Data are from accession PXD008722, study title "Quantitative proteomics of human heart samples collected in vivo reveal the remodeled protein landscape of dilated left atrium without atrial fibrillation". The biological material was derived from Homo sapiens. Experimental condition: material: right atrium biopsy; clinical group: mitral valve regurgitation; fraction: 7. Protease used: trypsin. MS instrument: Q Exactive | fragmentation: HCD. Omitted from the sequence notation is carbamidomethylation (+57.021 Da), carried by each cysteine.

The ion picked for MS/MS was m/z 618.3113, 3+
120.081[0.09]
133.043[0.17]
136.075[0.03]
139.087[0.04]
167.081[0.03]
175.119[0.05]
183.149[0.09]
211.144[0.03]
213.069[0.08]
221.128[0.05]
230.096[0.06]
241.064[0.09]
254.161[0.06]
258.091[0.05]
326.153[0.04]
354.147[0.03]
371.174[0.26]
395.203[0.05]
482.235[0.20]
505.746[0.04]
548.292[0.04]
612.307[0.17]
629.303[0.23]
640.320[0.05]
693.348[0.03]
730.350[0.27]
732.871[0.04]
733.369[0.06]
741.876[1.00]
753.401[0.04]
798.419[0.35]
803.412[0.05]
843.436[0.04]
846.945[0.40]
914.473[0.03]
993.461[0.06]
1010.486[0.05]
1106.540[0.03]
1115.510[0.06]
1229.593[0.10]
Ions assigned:
120.081,F immonium
133.043,a1
136.075,Y immonium
175.119,y1
183.149,int PL-CO
211.144,int PL
230.096,a2
254.161,int PR
258.091,b2
371.174,b3
395.203,y3
482.235,y4
505.746,b8 2+
612.307,precursor-H2O 3+
629.303,y5
640.320,int PRPW(+31.99)A
693.348,y11 2+
730.350,y6
732.871,y12-H2O 2+
733.369,y12-NH3 2+
741.876,y12 2+
753.401,int PRPW(+31.99)AL
798.419,y13 2+
843.436,y7
846.945,y14 2+
914.473,y8
993.461,b8-NH3
1010.486,b8
1106.540,b9-NH3
1115.510,y9-NH3
1229.593,y10
Assignment: CPLPRPW(+31.99)ALTFSYGR, very likely, 90%
Chemical formula: C85H125N23O22S
Monoisotopic mass: 1851.9090 Da
Cleavages seen: 12 of 14
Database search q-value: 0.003
Source protein: Fructose-bisphosphate aldolase C (ALDOC, P09972)
Precursor neutral mass: 1851.912 Da
Stretches of unproven order: P6-W7, Y13-G14